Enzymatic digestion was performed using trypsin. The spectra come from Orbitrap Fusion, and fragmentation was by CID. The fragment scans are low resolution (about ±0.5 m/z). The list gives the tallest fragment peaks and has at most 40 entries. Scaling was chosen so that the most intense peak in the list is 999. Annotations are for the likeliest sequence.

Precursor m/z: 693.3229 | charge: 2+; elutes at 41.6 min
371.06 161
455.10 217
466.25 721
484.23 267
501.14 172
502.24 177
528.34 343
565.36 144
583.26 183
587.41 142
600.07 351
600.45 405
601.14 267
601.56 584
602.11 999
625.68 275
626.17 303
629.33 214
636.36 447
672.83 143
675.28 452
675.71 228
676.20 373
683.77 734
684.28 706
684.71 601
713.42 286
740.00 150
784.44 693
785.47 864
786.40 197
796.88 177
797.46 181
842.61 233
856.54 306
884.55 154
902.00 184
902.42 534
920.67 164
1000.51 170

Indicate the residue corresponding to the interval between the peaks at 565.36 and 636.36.
With a residue mass of 71.04, alanine (A) matches the gap of 71.00.

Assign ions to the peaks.
mz,ion
466.25,y3 +YQR
565.36,y4 +V
636.36,y5 +A
856.54,y7 +GY
587.41,b6
902.42,b9-H2O
502.24,a5
684.28,precursor-H2O++

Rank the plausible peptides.
GQETNGYAVYQR
Reliability: 0.99